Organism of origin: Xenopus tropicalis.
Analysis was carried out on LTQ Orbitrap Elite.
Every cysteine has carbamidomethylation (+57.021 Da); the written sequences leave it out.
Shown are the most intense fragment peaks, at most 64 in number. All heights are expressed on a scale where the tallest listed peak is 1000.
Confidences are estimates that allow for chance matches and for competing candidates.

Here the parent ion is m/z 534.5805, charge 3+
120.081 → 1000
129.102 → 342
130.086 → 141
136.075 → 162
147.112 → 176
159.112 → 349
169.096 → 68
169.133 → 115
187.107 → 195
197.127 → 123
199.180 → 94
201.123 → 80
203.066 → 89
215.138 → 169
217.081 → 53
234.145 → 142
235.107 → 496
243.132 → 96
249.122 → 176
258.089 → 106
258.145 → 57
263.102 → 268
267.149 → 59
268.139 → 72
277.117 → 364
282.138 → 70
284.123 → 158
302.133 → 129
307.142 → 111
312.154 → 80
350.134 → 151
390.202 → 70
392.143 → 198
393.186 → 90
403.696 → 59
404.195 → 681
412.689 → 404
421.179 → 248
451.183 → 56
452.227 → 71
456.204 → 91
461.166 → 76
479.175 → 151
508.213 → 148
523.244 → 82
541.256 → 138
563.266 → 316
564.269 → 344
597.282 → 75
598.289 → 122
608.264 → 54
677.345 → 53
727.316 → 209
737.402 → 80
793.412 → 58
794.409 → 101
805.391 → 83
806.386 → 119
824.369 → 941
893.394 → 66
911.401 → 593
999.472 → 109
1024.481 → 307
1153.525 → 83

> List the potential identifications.
VSDFELSPGEHPCK
Probability correct: 99%
Competing matches: none close

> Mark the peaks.
120.081: immonium F
824.369: y7
404.195: y3
911.401: y8
235.107: int DF-CO
412.689: y7 2+
277.117: int FE
159.112: a2
129.102: y1-H2O
1024.481: y9
263.102: int DF
421.179: int PGEH
727.316: y6
392.143: int DFE
187.107: b2
147.112: y1
249.122: int FE-CO
215.138: int EL-CO
284.123: b3-H2O
350.134: int SDF
479.175: int SDFE
130.086: y1-NH3
541.256: y4
302.133: b3
307.142: y2
258.089: int PC
243.132: int EL
456.204: y8 2+
203.066: int SD
1153.525: y10
523.244: y4-H2O
201.123: int LS
390.202: int FEL
169.096: b2-H2O
893.394: y8-H2O